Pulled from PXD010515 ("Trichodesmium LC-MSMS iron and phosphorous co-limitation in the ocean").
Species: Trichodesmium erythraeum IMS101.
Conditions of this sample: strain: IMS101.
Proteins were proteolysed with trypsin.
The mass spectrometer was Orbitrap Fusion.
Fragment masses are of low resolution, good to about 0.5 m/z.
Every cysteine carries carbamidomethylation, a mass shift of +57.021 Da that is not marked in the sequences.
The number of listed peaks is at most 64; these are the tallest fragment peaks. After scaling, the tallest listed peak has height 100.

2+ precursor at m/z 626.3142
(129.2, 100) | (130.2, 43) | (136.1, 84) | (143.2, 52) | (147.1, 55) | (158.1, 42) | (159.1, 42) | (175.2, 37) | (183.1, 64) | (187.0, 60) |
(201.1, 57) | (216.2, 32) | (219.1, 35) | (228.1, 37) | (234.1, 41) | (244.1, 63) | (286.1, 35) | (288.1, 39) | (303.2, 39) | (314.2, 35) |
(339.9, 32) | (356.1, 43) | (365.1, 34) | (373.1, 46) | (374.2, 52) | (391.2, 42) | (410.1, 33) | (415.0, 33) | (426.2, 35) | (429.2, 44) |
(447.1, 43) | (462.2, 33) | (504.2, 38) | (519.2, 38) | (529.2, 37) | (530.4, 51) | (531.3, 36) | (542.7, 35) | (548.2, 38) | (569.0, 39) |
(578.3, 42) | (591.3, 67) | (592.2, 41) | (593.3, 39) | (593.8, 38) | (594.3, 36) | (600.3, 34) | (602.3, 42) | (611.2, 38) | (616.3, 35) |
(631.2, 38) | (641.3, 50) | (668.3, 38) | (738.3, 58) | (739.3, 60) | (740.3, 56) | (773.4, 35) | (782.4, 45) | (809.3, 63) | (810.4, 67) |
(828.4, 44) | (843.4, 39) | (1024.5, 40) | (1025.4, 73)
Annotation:
591.3: y5
809.3: y7
738.3: y6
147.1: y1
391.2: y3
1024.5: y9
504.2: y4
228.1: b2
Suggested sequence: LNSQAFSLEDK 99%
Modifications: none
Calculated mass: 1250.6143 Da
Precursor mass error: -0.3 ppm
Bond coverage: 7 of 10
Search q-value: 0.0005
Protein's organism: Trichodesmium erythraeum
Observed mass: 1250.614 Da
Stretches of unproven order: L1-N2, S3-Q4, E9-D10